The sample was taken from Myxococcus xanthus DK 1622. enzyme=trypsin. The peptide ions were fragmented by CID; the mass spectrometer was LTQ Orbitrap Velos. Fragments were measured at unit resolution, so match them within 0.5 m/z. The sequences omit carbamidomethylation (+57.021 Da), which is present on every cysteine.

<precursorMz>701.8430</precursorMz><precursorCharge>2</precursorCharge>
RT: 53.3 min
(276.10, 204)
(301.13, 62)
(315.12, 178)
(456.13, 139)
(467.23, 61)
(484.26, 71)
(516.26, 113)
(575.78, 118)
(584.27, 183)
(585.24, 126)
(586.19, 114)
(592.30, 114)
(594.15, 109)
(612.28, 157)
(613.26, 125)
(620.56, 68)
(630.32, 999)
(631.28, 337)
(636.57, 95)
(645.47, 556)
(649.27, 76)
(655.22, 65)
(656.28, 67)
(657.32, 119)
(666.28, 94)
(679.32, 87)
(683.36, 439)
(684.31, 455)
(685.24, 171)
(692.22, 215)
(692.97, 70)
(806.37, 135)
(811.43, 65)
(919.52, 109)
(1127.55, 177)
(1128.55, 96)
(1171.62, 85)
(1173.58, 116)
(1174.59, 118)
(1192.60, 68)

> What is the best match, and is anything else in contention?
IPGTDIVDNSDTR
Confidence: 0.99
Alternative assignments: nothing close

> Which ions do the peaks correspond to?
{"y2": 276.10, "y5": 592.30, "y7": 806.37, "y8": 919.52, "y11": 1192.60, "y12 2+": 645.47, "b5": 484.26, "b8": 811.43, "b11": 1127.55, "y11-H2O": 1174.59, "b5-NH3": 467.23, "precursor-H2O 2+": 692.97, "b11 13C": 1128.55}

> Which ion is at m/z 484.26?
Peak m/z 484.26 -> b5: the first 5 residues (IPGTD), charge 1+.

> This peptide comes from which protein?
Lipoprotein (MXAN_2525, Q1D9C9), residues 22 to 34.